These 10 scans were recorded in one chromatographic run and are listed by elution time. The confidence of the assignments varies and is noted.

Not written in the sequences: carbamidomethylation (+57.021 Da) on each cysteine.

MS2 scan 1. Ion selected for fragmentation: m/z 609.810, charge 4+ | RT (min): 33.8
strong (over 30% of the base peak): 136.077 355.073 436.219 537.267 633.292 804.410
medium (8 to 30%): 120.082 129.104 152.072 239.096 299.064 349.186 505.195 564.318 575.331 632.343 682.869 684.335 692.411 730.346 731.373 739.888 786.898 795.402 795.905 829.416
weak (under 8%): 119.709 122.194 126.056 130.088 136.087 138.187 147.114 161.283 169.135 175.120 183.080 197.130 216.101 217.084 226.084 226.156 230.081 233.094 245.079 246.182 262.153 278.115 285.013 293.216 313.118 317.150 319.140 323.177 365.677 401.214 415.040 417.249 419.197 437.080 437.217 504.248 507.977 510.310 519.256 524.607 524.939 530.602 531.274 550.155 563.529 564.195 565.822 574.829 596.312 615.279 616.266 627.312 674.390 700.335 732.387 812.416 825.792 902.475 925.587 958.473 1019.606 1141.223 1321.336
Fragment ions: [(147.114, "y1"), (246.182, "y2"), (417.249, "y4"), (564.318, "y5"), (692.411, "y6"), (1019.606, "y9"), (510.310, "y9^2"), (574.829, "y10^2"), (632.343, "y11^2"), (682.869, "y12^2"), (739.888, "y13^2"), (804.410, "y14^2"), (902.475, "y16^2"), (226.156, "b2"), (504.248, "b4"), (633.292, "b5"), (317.150, "b5^2"), (730.346, "b6"), (365.677, "b6^2"), (829.416, "b7"), (129.104, "y1-18"), (130.088, "y1-17"), (565.822, "y10-18^2"), (731.373, "y13-17^2"), (795.402, "y14-18^2"), (958.473, "y17-17^2"), (323.177, "b3-18"), (615.279, "b5-18"), (616.266, "b5-17"), (169.135, "internal PV-28"), (197.130, "internal PV"), (216.101, "internal NT"), (217.084, "internal TD"), (245.079, "internal DE"), (319.140, "internal FGN"), (505.195, "internal PDYE"), (120.082, "Imm-F"), (136.077, "Imm-Y"), (795.905, "y14-18^2 iso1")]
Call: KPDYEPVENTDEAQKKFGNVK (prob. 99%)
Calculated monoisotopic mass: 2435.1969 Da
Residues the ladder does not order: K1-P2, D3-Y4, A13-K15, G18-N19

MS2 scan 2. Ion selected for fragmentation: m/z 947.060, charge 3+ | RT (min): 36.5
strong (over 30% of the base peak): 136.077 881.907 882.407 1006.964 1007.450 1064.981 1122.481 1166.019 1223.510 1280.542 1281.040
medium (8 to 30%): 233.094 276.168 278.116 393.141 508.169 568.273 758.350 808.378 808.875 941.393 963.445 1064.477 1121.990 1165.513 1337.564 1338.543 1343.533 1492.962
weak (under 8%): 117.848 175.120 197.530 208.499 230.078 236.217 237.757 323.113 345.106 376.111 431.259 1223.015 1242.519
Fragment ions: [(175.120, "y1"), (758.350, "y13^2"), (808.875, "y14^2"), (882.407, "y15^2"), (1007.450, "y17^2"), (1064.981, "y18^2"), (1122.481, "y19^2"), (1166.019, "y20^2"), (1223.510, "y21^2"), (1281.040, "y22^2"), (278.116, "b2"), (393.141, "b3"), (508.169, "b4"), (376.111, "b3-17"), (230.078, "internal ND"), (345.106, "internal NDD"), (136.077, "Imm-Y")]
Call: YNDDSDDSYFTSSSSYFDEPVELR via the M+1 peak (prob. 80%) / YN[Deamidated]DDSDDSYFTSSSSYFDEPVELR (prob. 5%)

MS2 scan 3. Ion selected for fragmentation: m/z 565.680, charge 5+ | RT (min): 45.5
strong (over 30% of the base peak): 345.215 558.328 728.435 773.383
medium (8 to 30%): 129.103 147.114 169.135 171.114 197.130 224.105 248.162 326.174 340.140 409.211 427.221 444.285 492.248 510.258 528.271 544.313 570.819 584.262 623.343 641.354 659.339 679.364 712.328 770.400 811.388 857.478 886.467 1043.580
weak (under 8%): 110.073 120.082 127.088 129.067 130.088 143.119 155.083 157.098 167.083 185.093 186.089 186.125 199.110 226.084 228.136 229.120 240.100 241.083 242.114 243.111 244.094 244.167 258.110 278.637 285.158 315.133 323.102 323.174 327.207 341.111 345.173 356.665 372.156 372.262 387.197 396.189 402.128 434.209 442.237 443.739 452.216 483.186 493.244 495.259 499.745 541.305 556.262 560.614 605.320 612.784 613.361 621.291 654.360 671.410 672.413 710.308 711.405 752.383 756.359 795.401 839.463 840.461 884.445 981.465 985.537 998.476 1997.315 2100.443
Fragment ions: [(147.114, "y1"), (248.162, "y2"), (345.215, "y3"), (444.285, "y4"), (558.328, "y5"), (671.410, "y6"), (728.435, "y7"), (857.478, "y8"), (1043.580, "y10"), (570.819, "y11^2"), (197.130, "b2"), (326.174, "b3"), (427.221, "b4"), (528.271, "b5"), (641.354, "b6"), (770.400, "b7"), (884.445, "b8"), (998.476, "b9"), (129.103, "y1-18"), (130.088, "y1-17"), (327.207, "y3-18"), (541.305, "y5-17"), (711.405, "y7-17"), (839.463, "y8-18"), (840.461, "y8-17"), (409.211, "b4-18"), (510.258, "b5-18"), (623.343, "b6-18"), (752.383, "b7-18"), (981.465, "b9-17"), (169.135, "a2"), (613.361, "a6"), (127.088, "internal GP-28"), (143.119, "internal GL-28"), (155.083, "internal GP"), (157.098, "internal PS-28"), (167.083, "internal PS-18"), (171.114, "internal GL"), (185.093, "internal PS"), (186.089, "internal GQ"), (199.110, "internal PT"), (224.105, "internal GPS-18"), (226.084, "internal EN-18"), (228.136, "internal LN"), (229.120, "internal VE"), (240.100, "internal QE-18"), (242.114, "internal GPS"), (243.111, "internal GGQ"), (244.094, "internal EN"), (258.110, "internal QE"), (285.158, "internal GLN"), (315.133, "internal GQE"), (372.156, "internal EGGQ")]
Call: PVETTLENNEGGQEQ[Deamidated]GPSVEGLNVPTK (prob. 60%) / PVETTLENNEGGQ[Deamidated]EQGPSVEGLNVPTK (prob. 35%)

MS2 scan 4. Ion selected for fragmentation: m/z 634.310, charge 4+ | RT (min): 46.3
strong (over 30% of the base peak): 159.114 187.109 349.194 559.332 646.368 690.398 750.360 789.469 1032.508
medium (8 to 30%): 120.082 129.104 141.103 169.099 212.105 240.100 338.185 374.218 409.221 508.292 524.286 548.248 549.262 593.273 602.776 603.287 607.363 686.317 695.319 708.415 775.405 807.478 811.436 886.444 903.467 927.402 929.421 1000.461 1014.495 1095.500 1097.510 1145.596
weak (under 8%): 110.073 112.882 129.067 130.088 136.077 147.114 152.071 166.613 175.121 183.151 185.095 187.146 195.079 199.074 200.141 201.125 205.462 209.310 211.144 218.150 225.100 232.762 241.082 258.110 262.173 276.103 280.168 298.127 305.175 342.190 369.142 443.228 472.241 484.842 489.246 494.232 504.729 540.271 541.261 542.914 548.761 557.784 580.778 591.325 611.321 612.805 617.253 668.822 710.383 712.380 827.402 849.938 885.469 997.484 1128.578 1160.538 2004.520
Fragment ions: [(147.114, "y1"), (218.150, "y2"), (349.194, "y3"), (559.332, "y5"), (280.168, "y5^2"), (646.368, "y6"), (775.405, "y7"), (903.467, "y8"), (1032.508, "y9"), (1145.596, "y10"), (187.109, "b2"), (524.286, "b5"), (611.321, "b6"), (710.383, "b7"), (811.436, "b8"), (1160.538, "b11"), (580.778, "b11^2"), (695.319, "b13^2"), (129.104, "y1-18"), (130.088, "y1-17"), (200.141, "y2-18"), (201.125, "y2-17"), (885.469, "y8-18"), (886.444, "y8-17"), (443.228, "y8-18^2"), (1014.495, "y9-18"), (1128.578, "y10-17"), (169.099, "b2-18"), (686.317, "b13-18^2"), (159.114, "a2"), (183.151, "internal PI-28"), (185.095, "internal SP"), (211.144, "internal PI"), (225.100, "internal SH"), (240.100, "internal EQ-18"), (258.110, "internal EQ"), (276.103, "internal M[Oxidation]Q"), (338.185, "internal ISH"), (342.190, "internal PIM"), (472.241, "internal QTIE"), (110.073, "Imm-H")]
Call: SVISHSVTSDM[Oxidation]QTIEQESPIMAK (prob. 90%)
Calculated monoisotopic mass: 2533.2040 Da
Residues the ladder does not order: S1-V2, I3-H5, S9-M11, Q12-T13, P19-I20

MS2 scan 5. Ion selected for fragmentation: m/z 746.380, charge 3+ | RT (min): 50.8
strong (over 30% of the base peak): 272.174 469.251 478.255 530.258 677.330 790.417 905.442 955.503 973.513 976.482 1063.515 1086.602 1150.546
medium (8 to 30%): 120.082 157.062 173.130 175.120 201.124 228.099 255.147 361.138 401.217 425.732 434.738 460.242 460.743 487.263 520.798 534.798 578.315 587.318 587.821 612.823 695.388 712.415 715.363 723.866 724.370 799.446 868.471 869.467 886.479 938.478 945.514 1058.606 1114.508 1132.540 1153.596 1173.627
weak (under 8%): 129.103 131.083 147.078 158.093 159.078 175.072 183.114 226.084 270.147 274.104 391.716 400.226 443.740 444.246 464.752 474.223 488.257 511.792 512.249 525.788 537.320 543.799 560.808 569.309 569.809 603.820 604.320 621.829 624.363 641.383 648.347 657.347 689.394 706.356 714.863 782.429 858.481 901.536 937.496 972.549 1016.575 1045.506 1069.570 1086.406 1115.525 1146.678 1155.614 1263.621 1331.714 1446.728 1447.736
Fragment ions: [(175.120, "y1"), (272.174, "y2"), (401.217, "y3"), (530.258, "y4"), (677.330, "y5"), (790.417, "y6"), (905.442, "y7"), (976.482, "y8"), (1063.515, "y9"), (1150.546, "y10"), (1263.621, "y11"), (158.093, "y1-17"), (255.147, "y2-17"), (512.249, "y4-18"), (1045.506, "y9-18"), (1132.540, "y10-18"), (537.320, "b4-18"), (695.388, "b6-18"), (782.429, "b7-18"), (391.716, "b7-18^2"), (1069.570, "b10-18"), (129.103, "a1"), (131.083, "internal SA-28"), (147.078, "internal SS-28"), (157.062, "internal SS-18"), (159.078, "internal SA"), (173.130, "internal LS-28"), (175.072, "internal SS"), (183.114, "internal LS-18"), (201.124, "internal LS"), (274.104, "internal SAD"), (361.138, "internal SSAD"), (120.082, "Imm-F")]
Call: [Carbamyl]-LERLSASSSISSADLFEEPR (prob. 99%)
Calculated monoisotopic mass: 2236.0972 Da
Residues the ladder does not order: L1-S9

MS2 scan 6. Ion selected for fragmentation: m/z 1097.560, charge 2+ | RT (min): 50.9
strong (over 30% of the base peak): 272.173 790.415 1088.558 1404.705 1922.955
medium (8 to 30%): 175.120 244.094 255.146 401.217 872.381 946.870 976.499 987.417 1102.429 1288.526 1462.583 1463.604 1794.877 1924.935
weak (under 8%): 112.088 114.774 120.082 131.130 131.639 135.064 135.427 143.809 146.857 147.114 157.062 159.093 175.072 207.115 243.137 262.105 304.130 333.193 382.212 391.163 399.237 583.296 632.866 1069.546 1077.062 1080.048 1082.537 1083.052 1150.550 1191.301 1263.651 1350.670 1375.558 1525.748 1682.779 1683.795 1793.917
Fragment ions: [(175.120, "y1"), (272.173, "y2"), (401.217, "y3"), (790.415, "y6"), (1150.550, "y10"), (1263.651, "y11"), (1350.670, "y12"), (1682.779, "y16"), (976.499, "y18^2"), (243.137, "b2"), (399.237, "b3"), (1404.705, "b14"), (1793.917, "b17"), (1922.955, "b18"), (255.146, "y2-17"), (382.212, "b3-17"), (1088.558, "precursor-18^2"), (157.062, "internal SS-18"), (175.072, "internal SS"), (244.094, "internal SSS-18"), (262.105, "internal SSS"), (112.088, "Imm-R-17"), (120.082, "Imm-F"), (1683.795, "y16 iso1")]
Call: LERLSASSSISSADLFEEPR (prob. 90%)
Calculated monoisotopic mass: 2193.0913 Da
Residues the ladder does not order: L1-E2, S5-S8, S11-D14, L15-E17

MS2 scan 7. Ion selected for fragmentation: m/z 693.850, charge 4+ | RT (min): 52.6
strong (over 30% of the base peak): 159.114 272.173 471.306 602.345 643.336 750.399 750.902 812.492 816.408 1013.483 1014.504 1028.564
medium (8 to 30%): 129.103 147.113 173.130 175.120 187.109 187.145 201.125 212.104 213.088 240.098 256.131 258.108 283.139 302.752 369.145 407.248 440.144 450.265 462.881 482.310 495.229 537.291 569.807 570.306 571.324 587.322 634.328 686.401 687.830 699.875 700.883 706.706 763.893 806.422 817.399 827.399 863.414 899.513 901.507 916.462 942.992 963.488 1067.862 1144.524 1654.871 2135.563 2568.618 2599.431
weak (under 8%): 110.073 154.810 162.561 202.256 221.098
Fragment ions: [(175.120, "y1"), (272.173, "y2"), (471.306, "y4"), (602.345, "y5"), (812.492, "y7"), (899.513, "y8"), (450.265, "y8^2"), (1028.564, "y9"), (643.336, "y11^2"), (699.875, "y12^2"), (750.399, "y13^2"), (187.109, "b2"), (1013.483, "b10"), (1144.524, "b11"), (569.807, "y10-18^2"), (570.306, "y10-17^2"), (634.328, "y11-18^2"), (806.422, "y14-17^2"), (159.114, "a2"), (173.130, "internal IS-28"), (201.125, "internal IS"), (240.098, "internal EQ-18"), (258.108, "internal EQ"), (110.073, "Imm-H"), (750.902, "y13^2 iso1")]
Call: SVISHSVTSDMQ[Deamidated]TIEQESPIMAKPR (prob. 95%)
Calculated monoisotopic mass: 2771.3470 Da
Residues the ladder does not order: S1-V2, I3-D10, E15-Q16, P19-I20, A22-K23

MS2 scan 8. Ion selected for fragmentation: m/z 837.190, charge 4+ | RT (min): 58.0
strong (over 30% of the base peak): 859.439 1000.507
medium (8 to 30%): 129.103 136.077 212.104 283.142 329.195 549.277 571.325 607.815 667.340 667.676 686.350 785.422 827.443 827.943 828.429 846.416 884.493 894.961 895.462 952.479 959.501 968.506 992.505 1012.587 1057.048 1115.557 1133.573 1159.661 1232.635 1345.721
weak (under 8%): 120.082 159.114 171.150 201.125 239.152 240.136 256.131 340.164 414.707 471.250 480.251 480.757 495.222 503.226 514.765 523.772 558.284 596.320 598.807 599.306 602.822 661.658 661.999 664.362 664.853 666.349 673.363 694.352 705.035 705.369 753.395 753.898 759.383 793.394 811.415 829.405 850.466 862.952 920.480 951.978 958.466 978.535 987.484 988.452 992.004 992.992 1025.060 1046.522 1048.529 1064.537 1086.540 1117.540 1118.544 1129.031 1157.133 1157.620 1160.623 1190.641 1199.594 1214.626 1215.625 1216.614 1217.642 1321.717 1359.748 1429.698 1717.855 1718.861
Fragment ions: [(811.415, "y15^2"), (895.462, "y17^2"), (952.479, "y18^2"), (667.676, "y19^3"), (705.369, "y20^3"), (596.320, "b6"), (759.383, "b7"), (846.416, "b8"), (959.501, "b9"), (480.251, "b9^2"), (1046.522, "b10"), (523.772, "b10^2"), (1133.573, "b11"), (1232.635, "b12"), (1345.721, "b13"), (673.363, "b13^2"), (862.952, "b17^2"), (920.480, "b18^2"), (129.103, "y1-18"), (884.493, "y9-17"), (1012.587, "y10-17"), (1159.661, "y11-17"), (992.004, "y19-18^2"), (992.505, "y19-17^2"), (239.152, "b2-18"), (240.136, "b2-17"), (829.405, "b8-17"), (414.707, "b8-18^2"), (471.250, "b9-18^2"), (514.765, "b10-18^2"), (1115.557, "b11-18"), (558.284, "b11-18^2"), (1214.626, "b12-18"), (1215.625, "b12-17"), (607.815, "b12-18^2"), (664.362, "b13-18^2"), (664.853, "b13-17^2"), (283.142, "internal PNA"), (340.164, "internal PAGN"), (495.222, "internal PNAPD"), (503.226, "internal PAGNY"), (120.082, "Imm-F"), (136.077, "Imm-Y")]
Call: KQPAGNYSLSSVLPNAPDMAQFKQGVRSVAGK (prob. 90%)
Calculated monoisotopic mass: 3344.7299 Da
Residues the ladder does not order: K1-N6, A16-P17, M19-K32

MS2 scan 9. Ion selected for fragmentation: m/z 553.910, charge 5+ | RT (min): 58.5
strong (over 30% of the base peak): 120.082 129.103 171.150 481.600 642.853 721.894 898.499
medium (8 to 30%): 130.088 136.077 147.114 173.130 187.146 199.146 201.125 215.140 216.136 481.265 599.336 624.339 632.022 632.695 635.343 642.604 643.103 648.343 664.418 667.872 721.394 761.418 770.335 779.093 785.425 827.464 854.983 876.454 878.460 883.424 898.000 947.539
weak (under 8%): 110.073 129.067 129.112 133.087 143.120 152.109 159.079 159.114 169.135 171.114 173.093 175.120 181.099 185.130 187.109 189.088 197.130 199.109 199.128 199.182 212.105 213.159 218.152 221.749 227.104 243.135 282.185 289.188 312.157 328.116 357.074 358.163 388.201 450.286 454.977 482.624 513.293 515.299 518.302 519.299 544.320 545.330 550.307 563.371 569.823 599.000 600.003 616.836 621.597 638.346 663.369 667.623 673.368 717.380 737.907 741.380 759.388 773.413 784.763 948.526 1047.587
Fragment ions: [(147.114, "y1"), (519.299, "y4"), (648.343, "y5"), (761.418, "y6"), (876.454, "y7"), (898.000, "y15^2"), (599.000, "y15^3"), (947.539, "y16^2"), (632.022, "y16^3"), (1047.587, "y18^2"), (784.763, "y20^3"), (827.464, "y21^3"), (199.146, "b2"), (759.388, "b7"), (129.103, "y1-18"), (130.088, "y1-17"), (667.872, "y11-17^2"), (199.128, "b4-17^2"), (741.380, "b7-18"), (171.150, "a2"), (550.307, "precursor-18^5"), (358.163, "internal DLE"), (136.077, "Imm-Y"), (898.499, "y15^2 iso1")]
Call: VVSKEESIVSSLRLAYKDLEIQMK (prob. 90%)
Calculated monoisotopic mass: 2764.5045 Da
Residues the ladder does not order: S10-K17, I21-M23

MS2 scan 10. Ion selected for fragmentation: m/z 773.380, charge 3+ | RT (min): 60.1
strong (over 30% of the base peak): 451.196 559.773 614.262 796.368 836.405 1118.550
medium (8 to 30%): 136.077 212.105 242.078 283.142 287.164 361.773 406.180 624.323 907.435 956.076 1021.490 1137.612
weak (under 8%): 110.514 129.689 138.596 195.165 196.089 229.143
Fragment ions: [(624.323, "y5"), (836.405, "y7"), (907.435, "y8"), (1021.490, "y9"), (1118.550, "y10"), (559.773, "y10^2"), (451.196, "b5"), (614.262, "b6"), (796.368, "b8-18"), (212.105, "internal PN"), (283.142, "internal PNA"), (136.077, "Imm-Y")]
Call: [Gln->pyro-Glu]-QPAGNYSLSSVLPNAPDMAQFK (prob. 90%)
Calculated monoisotopic mass: 2317.1049 Da
Residues the ladder does not order: Q1-N5, S7-L12, P16-D17, M18-K22

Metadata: Sample from Homo sapiens. Digestion: trypsin. Fragmentation method: HCD.